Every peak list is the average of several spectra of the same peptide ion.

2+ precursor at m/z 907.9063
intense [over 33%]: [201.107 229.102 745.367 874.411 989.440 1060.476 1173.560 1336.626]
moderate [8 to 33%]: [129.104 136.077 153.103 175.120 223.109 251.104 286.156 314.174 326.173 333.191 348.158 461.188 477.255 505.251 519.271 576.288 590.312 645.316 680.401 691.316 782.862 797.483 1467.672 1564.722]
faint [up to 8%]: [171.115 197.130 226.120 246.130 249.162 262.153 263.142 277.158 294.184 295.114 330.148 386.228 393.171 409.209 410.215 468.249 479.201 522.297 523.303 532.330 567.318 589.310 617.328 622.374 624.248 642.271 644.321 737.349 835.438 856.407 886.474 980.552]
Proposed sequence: SYPMYLADEPEWASR [very high]
Elemental formula: C82H115N19O26S
Calculated mass: 1813.7981 Da
Matched intensity: 75%
Cleavages seen: 12 of 14
Assigned peaks:
136.077 → Imm-Y
175.120 → y1+
201.107 → int(PM-CO)
223.109 → a2+
229.102 → int(PM)
249.162 → int(YL-CO)
251.104 → b2+
262.153 → y2+
277.158 → int(YL)
295.114 → int(MY)
330.148 → b3-H2O+
333.191 → y3+
348.158 → b3+
461.188 → b4-H2O+
479.201 → b4+
505.251 → int(PMYL)
519.271 → y4+
576.288 → int(PMYLA)
624.248 → b5-H2O+
691.316 → int(PMYLAD)
745.367 → y6+
782.862 → y13++
856.407 → y7-H2O+
874.411 → y7+
989.440 → y8+
1060.476 → y9+
1173.560 → y10+
1336.626 → y11+
1467.672 → y12+
1564.722 → y13+

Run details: The sample material stems from Escherichia coli. Precursor fragmentation: HCD.